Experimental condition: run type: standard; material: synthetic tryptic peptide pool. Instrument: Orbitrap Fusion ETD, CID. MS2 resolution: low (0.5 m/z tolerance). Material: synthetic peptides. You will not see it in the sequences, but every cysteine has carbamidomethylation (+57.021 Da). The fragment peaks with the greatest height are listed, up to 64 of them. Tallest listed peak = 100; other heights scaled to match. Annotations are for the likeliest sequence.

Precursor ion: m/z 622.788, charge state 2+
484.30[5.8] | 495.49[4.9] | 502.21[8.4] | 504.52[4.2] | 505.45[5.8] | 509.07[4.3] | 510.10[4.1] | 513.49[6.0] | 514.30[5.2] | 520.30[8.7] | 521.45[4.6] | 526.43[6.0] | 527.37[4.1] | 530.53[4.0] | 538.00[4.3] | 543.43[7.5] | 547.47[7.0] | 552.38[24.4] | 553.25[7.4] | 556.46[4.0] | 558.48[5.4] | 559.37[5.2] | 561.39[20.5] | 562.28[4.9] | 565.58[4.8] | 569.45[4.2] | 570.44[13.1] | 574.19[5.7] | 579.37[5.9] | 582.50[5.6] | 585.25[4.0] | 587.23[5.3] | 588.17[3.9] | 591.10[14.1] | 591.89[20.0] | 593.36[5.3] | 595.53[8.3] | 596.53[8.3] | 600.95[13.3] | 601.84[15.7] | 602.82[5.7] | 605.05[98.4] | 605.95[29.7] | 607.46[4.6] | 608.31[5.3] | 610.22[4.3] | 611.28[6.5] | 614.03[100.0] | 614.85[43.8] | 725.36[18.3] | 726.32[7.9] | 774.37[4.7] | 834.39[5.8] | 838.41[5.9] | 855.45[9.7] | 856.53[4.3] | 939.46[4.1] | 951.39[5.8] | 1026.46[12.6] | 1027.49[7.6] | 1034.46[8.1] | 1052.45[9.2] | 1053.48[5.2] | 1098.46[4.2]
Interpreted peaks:
b5-18: 502.21
b5: 520.30
b11^2 or y11-18^2: 570.44
y6: 610.22
p-18^2: 614.03
y7: 725.36
y7 iso1: 726.32
y8: 838.41
y9: 939.46
b9: 951.39
y10: 1026.46
y10 iso1: 1027.49
b10-18: 1034.46
b10: 1052.45
b10 iso1: 1053.48
Assignment: SMSTLDKTSTSS
Estimated probability: 0.99
Competing matches: n/a
Modifications: none
Theoretical neutral mass: 1243.5602 Da
Share of listed intensity explained: 31%
Observed mass: 1243.561 Da
Cleavage: one end was not made by the enzyme